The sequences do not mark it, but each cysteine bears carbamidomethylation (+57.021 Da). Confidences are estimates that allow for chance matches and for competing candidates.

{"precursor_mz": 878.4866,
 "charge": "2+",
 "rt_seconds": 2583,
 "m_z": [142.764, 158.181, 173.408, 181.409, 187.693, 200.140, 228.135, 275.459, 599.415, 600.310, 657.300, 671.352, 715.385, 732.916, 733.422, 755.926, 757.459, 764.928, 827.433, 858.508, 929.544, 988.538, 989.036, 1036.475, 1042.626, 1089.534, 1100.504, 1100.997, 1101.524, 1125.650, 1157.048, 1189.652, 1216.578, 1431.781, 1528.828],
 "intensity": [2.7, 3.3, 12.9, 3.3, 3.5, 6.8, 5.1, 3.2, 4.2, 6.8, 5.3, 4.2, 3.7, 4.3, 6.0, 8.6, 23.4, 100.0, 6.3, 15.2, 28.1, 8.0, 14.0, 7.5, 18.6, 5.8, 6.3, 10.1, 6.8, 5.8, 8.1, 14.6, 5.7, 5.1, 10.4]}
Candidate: NLPELM(+15.99)IATPASLLTR
Posterior probability: 90%
PTMs: oxidation on M6; Formula: C77H134N20O24S; Matched intensity: 65%; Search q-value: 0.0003; Species: Ferrimicrobium acidiphilum; Observed mass: 1754.959 Da; Order not fixed by the main ion series: N1-L2, E4-L5, P10-R16
Annotation: 200.140 -> a2 | 228.135 -> b2 | 600.310 -> internal PELM(+15.99)I | 755.926 -> y14-H2O^2 | 757.459 -> y7 | 764.928 -> y14^2 | 827.433 -> b7 | 858.508 -> y8 | 929.544 -> y9 | 1042.626 -> y10 | 1189.652 -> y11 | 1431.781 -> y13 | 1528.828 -> y14

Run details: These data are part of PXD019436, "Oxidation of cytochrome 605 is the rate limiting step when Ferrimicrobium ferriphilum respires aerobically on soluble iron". Organism of origin: Ferrimicrobium acidiphilum DSM 19497. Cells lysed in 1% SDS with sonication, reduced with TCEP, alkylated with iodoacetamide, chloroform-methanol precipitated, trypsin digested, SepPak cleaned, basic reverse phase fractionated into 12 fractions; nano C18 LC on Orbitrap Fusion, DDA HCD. Recorded for this sample: strain: DSM 19497; material: cells. Digestion protease: trypsin. Setup: Orbitrap Fusion, HCD.